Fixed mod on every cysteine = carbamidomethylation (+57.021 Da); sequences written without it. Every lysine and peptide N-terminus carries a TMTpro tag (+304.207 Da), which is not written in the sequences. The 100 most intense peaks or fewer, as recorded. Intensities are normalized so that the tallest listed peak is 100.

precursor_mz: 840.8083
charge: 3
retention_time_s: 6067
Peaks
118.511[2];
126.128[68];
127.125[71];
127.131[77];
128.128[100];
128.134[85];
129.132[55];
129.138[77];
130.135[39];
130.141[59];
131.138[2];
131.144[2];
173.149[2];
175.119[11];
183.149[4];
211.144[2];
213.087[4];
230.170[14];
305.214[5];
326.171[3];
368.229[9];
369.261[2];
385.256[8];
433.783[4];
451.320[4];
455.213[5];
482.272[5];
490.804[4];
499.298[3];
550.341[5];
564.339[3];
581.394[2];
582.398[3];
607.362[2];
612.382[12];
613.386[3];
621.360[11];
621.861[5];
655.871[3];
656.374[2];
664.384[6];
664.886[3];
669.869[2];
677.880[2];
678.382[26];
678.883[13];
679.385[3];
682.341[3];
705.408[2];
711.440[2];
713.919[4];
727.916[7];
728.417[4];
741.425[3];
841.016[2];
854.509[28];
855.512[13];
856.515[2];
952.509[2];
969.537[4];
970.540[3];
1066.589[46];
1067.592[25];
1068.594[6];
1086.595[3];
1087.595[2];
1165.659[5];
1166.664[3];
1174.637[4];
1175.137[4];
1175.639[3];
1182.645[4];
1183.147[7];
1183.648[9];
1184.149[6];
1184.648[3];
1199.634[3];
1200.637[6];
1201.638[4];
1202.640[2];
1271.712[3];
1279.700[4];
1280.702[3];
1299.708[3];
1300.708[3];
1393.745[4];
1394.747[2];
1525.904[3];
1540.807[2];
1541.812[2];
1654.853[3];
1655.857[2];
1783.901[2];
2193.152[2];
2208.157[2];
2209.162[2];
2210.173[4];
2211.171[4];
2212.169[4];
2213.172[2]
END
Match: KENFNNVPDLELNPIR
How sure: very high, 99%
Mods: only the fixed ones; Chemical formula: C100[13C]14H184N26[15N]4O33; Matched intensity: 86%; Backbone bonds with an ion: 14 of 15; Taxon: Homo sapiens; Precursor neutral mass: 2519.403 Da; Order taken from the database: P14-I15
Peak annotations:
mz,ion
128.128,reporter ion
128.134,reporter ion
129.138,reporter ion
127.131,reporter ion
127.125,reporter ion
126.128,reporter ion
130.141,reporter ion
129.132,reporter ion
1066.589,y9
130.135,reporter ion
854.509,y7
678.382,b6^2
1067.592,y9 13C
678.883,b6^2 13C
855.512,y7 13C
612.382,y5
175.119,y1
621.360,b5^2
368.229,y3-NH3
385.256,y3
727.916,b7^2
1068.594,y9 13C2
305.214,tag ion
482.272,y4-NH3
621.861,b5^2 13C
1165.659,y10
455.213,int(PDLE)
969.537,y8
213.087,int(PD)
490.804,b3^2
728.417,b7^2 13C
1393.745,y12
183.149,int(PI-CO)
433.783,b2^2
1279.700,y11
499.298,y4
741.425,y6
1166.664,y10 13C
613.386,y5 13C
682.341,int(PDLELN)
1280.702,y11 13C
326.171,int(PDL)
679.385,b6^2 13C2
564.339,b4^2
970.540,y8 13C
1654.853,y14
131.144,reporter ion
1394.747,y12 13C
856.515,y7 13C2
369.261,b1^2
669.869,b6-NH3^2
1655.857,y14 13C
211.144,int(PI)
1783.901,y15
1540.807,y13
131.138,reporter ion
952.509,y8-NH3
1541.812,y13 13C

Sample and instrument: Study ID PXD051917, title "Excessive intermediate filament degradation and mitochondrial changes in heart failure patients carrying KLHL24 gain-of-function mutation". The sample under study is from Homo sapiens. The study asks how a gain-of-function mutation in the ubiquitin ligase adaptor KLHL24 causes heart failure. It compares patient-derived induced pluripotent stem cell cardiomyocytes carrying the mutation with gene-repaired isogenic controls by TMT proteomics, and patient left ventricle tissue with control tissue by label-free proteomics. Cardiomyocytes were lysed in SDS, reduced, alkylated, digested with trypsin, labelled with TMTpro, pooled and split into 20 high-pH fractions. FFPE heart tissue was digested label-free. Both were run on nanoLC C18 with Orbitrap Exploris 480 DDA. Protease for the digest: trypsin. Data were collected with HCD fragmentation on Orbitrap Exploris 480.